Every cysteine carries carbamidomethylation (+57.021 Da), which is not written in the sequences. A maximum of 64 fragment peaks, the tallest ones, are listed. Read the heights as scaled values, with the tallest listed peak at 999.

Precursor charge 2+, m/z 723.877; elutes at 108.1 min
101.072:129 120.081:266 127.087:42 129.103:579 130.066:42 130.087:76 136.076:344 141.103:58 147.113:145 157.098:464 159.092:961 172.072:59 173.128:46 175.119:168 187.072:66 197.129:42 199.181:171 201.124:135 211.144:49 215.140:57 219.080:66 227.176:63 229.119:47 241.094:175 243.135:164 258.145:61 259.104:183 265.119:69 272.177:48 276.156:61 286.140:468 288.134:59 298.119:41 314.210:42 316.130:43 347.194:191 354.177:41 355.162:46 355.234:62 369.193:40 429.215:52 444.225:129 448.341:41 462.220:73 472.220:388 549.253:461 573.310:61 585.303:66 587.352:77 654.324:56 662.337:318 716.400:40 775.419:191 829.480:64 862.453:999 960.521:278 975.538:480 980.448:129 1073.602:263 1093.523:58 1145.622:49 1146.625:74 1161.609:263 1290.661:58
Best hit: [Carbamyl]-LEWLSLLSDAEK [firm, 99%]
Modified residues: carbamylation on the N-terminus
Molecular formula: C65H103N15O22
Calculated mass: 1445.7402 Da
Cleavages seen: 11 of 11
Stretches of unproven order: none
Annotated peaks: a1 at 129.103 | y1-NH3 at 130.087 | y1 at 147.113 | b1 at 157.098 | imm(W) at 159.092 | int. LS-CO at 173.128 | int. DA at 187.072 | int. LL-CO at 199.181 | int. LS at 201.124 | int. LL at 227.176 | a2 at 258.145 | y2 at 276.156 | b2 at 286.140 | int. EW-CO at 288.134 | int. EW-H2O at 298.119 | int. LSL at 314.210 | int. EW at 316.130 | y3 at 347.194 | int. EWL at 429.215 | a3 at 444.225 | y4 at 462.220 | b3 at 472.220 | y5 at 549.253 | b4 at 585.303 | b5-H2O at 654.324 | y6 at 662.337 | y7 at 775.419 | y8 at 862.453 | y9 at 975.538 | y10 at 1161.609 | y11 at 1290.661

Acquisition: Sample species: Homo sapiens. Sample conditions: material: kidney tissue; method: LC-MS/MS, Q Exactive HF. The protease here was trypsin. Method used for fragmentation: HCD.